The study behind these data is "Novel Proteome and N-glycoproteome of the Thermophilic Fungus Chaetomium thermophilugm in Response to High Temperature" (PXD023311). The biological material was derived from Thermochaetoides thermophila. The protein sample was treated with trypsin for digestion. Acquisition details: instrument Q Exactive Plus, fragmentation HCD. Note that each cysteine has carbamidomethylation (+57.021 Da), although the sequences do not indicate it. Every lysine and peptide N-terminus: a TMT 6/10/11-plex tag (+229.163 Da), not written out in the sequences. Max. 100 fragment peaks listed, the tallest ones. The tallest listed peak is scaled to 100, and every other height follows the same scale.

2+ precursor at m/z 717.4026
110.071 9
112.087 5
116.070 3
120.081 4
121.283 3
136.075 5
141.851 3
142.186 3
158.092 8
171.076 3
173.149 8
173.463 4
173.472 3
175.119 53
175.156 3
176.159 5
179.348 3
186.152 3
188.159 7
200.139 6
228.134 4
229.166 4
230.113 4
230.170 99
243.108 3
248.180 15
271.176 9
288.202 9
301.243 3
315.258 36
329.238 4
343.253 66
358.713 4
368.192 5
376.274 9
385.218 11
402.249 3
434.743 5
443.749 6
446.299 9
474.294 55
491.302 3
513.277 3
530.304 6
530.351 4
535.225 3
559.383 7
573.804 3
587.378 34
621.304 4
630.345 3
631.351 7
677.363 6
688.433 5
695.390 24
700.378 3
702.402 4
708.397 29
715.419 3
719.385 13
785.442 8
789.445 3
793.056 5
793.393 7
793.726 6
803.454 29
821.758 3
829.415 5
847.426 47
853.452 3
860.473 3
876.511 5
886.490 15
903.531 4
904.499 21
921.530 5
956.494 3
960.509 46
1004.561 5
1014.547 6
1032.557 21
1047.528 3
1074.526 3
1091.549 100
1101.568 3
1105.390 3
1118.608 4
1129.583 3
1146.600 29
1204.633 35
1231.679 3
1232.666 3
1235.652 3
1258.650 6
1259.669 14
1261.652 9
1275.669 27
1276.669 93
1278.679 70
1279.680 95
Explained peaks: 175.119 = y1, 288.202 = y2, 402.249 = y3, 530.304 = y4, 631.351 = y5, 847.426 = y7, 960.509 = y8, 1091.549 = y9, 343.253 = b1, 474.294 = b2, 587.378 = b3, 803.454 = b5, 904.499 = b6, 1032.557 = b7, 1146.600 = b8, 158.092 = y1-NH3, 271.176 = y2-NH3, 385.218 = y3-NH3, 513.277 = y4-NH3, 700.378 = y6-H2O, 829.415 = y7-H2O, 1074.526 = y9-NH3, 785.442 = b5-H2O, 886.490 = b6-H2O, 1014.547 = b7-H2O, 1129.583 = b8-NH3, 315.258 = a1, 446.299 = a2, 559.383 = a3, 1004.561 = a7, 1118.608 = a8, 708.397 = prec-H2O 2+, 200.139 = NL-CO internal, 228.134 = NL internal, 230.113 = TQ internal, 243.108 = QN internal, 112.087 = immonium R-NH3, 230.170 = tag ion
Proposed peptides:
#1 LMIESTQNLR | confident, 99%
Mods: only the fixed ones
Elemental formula: C58[13C]4H109N16[15N]O19S
Matched intensity: 57%
Backbone bonds with an ion: 8 of 9
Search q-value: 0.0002
Organism: Chaetomium thermophilum
Observed mass: 1432.791 Da